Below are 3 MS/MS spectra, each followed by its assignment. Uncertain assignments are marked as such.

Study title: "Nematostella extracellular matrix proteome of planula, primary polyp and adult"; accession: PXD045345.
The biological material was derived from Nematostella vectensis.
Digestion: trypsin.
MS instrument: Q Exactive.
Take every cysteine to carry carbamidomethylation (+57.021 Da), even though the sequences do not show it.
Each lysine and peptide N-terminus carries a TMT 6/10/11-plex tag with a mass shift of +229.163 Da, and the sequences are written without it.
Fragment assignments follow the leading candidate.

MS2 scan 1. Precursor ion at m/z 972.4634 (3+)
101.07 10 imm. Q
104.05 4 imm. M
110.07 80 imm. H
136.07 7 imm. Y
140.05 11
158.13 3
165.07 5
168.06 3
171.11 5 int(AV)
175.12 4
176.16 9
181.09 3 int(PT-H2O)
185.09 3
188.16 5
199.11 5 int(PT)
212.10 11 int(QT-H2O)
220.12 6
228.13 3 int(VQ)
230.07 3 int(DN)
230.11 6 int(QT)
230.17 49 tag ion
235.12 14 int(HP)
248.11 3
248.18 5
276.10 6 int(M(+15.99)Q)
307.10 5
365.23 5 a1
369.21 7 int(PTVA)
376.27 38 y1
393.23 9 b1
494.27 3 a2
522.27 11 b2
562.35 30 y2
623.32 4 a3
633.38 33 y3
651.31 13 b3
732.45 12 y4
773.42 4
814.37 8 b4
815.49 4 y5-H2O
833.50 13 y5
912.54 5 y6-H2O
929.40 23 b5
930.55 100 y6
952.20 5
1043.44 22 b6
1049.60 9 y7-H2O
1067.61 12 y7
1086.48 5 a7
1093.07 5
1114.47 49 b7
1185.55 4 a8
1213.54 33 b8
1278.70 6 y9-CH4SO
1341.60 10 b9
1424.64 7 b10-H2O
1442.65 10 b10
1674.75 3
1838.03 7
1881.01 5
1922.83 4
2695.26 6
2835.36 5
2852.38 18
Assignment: YEEYDNAVQTMM(+15.99)QHPTVAWK
Posterior probability: 0.45
Alternative assignments: YEEYDNAVQTM(+15.99)MQHPTVAWK (confidence 0.45)
Same sequence; the site is what is uncertain.

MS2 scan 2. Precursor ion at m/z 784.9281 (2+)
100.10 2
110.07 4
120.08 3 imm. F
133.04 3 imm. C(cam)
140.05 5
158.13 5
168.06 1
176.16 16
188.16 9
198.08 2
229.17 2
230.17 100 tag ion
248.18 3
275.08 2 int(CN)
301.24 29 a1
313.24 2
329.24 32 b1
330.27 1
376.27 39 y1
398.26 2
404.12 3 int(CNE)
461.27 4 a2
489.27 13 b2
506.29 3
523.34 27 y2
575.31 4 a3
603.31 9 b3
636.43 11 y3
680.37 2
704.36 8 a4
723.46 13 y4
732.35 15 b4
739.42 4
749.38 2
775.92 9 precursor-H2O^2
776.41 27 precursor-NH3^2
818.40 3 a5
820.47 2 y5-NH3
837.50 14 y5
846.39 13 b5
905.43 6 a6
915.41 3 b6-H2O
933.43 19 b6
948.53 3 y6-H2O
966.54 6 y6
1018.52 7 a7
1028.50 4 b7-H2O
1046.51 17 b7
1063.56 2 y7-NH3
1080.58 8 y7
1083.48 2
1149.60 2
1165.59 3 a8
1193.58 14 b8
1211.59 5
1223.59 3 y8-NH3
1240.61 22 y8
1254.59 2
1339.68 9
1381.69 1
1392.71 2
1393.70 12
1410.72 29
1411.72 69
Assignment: VCNENSLFK
Posterior probability: 0.99
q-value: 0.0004 | Order not fixed by the main ion series: none

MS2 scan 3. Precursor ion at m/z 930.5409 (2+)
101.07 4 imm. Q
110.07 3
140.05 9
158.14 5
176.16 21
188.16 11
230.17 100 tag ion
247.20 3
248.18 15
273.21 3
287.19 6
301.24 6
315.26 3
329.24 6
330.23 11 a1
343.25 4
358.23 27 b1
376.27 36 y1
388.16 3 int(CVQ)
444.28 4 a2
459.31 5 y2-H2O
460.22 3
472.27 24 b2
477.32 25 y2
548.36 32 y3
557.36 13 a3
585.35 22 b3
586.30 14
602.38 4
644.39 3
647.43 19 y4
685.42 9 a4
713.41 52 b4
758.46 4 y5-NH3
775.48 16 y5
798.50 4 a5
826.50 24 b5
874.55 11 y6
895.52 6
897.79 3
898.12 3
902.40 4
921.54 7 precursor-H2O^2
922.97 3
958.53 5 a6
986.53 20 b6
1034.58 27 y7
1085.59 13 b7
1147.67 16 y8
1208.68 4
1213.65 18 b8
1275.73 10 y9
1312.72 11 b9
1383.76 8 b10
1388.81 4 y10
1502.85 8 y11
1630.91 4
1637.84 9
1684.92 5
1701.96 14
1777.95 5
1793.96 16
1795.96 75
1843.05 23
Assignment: QNLQICVQVATK
Posterior probability: 0.99
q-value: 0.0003 | Order not fixed by the main ion series: none